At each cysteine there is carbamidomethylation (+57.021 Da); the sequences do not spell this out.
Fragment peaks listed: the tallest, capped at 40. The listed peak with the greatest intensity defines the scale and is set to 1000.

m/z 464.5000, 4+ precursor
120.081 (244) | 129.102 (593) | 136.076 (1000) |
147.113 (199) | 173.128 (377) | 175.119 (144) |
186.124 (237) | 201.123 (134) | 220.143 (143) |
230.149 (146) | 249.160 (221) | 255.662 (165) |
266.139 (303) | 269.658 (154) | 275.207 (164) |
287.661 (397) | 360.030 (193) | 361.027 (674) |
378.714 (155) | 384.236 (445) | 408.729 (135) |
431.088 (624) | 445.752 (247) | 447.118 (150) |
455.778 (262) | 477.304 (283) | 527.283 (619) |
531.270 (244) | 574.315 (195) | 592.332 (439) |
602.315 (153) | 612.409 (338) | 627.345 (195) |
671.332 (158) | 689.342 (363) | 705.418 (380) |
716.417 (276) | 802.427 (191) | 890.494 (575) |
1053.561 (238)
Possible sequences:
* LRNM(ox)ASLYGQLDTTKK (prob. 0.99)
Mods: oxidation on M4
Backbone bonds with an ion: 11 of 15
Taxon: Homo sapiens
Order not fixed by the main ion series: L1-N3, G9-Q10
Annotation: 129.102 is y1-H2O; 136.076 is immonium Y; 147.113 is y1; 173.128 is int. SL-CO; 201.123 is int. SL; 230.149 is y4-H2O++; 266.139 is b4++; 275.207 is y2; 287.661 is y5-H2O++; 384.236 is b3; 408.729 is y7-NH3++; 445.752 is y8++; 477.304 is y4; 527.283 is y9++; 531.270 is b4; 574.315 is y5-H2O; 592.332 is y5; 602.315 is b5; 627.345 is y11++; 671.332 is b6-H2O; 689.342 is b6; 705.418 is y6; 802.427 is b7; 890.494 is y8; 1053.561 is y9

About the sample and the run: Source organism: Homo sapiens. Protease used: trypsin. Ion dissociation was performed by HCD.